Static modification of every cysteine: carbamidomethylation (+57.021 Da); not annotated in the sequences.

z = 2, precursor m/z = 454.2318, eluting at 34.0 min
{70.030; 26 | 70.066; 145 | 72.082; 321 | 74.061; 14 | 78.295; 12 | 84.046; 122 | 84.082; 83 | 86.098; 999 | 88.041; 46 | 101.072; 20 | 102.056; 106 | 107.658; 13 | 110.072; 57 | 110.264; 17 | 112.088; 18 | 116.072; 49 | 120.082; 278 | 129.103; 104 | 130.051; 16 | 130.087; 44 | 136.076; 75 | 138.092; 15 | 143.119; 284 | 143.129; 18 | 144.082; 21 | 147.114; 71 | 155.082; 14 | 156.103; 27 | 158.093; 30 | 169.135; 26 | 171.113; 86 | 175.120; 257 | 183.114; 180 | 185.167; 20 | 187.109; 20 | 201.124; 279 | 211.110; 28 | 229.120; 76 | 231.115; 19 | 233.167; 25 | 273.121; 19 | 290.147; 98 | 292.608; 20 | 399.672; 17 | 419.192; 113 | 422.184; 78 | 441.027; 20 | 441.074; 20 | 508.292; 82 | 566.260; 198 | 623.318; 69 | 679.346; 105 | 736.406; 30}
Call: EVLFEDR
Assignment confidence: 0.99
Modified residues: none
Molecular formula: C40H62N10O14
Error: +4.8 ppm
Ions assigned: Imm-V 72.08; Imm-E-18 84.05; Imm-L/I 86.10; Imm-D 88.04; a1 102.06; Imm-R-17 112.09; Imm-F 120.08; y1-17 158.09; y1 175.12; a2 201.12; b2-18 211.11; b2 229.12; y2-17 273.12; y2 290.15; y3 419.19; y4 566.26; y5 679.35

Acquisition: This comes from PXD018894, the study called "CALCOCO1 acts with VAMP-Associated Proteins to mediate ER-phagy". Sample from Homo sapiens. The sample: strain: Flp-In T-REx HEK293; material: cell lysate; genotype: stable expression of EGFP-CALCOCO1; treatment: bait: EGFP-CALCOCO1; extract: GFP immunoprecipitate. The protein sample was treated with trypsin for digestion. Fragmentation: HCD; instrument: Q Exactive.